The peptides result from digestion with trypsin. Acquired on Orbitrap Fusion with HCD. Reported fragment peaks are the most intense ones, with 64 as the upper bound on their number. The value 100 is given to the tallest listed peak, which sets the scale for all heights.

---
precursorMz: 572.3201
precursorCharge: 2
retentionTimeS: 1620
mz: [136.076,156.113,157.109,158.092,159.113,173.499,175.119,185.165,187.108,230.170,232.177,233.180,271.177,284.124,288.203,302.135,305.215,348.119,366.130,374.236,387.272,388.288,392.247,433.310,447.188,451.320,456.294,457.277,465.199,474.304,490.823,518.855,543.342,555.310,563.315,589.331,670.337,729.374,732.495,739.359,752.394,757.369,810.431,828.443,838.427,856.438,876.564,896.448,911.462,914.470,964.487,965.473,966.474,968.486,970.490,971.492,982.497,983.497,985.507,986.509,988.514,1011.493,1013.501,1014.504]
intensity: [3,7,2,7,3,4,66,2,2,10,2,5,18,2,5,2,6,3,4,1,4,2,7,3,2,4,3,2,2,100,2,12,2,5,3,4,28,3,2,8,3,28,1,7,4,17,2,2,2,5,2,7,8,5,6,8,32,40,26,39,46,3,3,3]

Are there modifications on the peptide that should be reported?
Yes, the peptide bears a TMTpro tag on the N-terminus.

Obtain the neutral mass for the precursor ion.
A neutral mass of 1142.626 Da follows from (m/z − 1.00728) × 2.

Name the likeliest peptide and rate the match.
1. [+304.2071]-SYDSVIR (99%)

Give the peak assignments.
y1 175.119 | y2 288.203 | y3 387.272 | y4 474.304 | y5 589.331 | y6 752.394 | b1 392.247 | b2 555.310 | b3 670.337 | b4 757.369 | b5 856.438 | y1-H2O 157.109 | y1-NH3 158.092 | y2-NH3 271.177 | y4-H2O 456.294 | y4-NH3 457.277 | b4-H2O 739.359 | b5-H2O 838.427 | a4 729.374 | a5 828.443 | precursor-H2O(2+) 563.315 | int(SV-CO) 159.113 | int(SV) 187.108 | int(DSV-H2O) 284.124 | int(DSV) 302.135 | int(YDS-H2O) 348.119 | int(YDS) 366.130 | int(YDSV) 465.199 | Imm-Y 136.076 | cleaved tag 305.215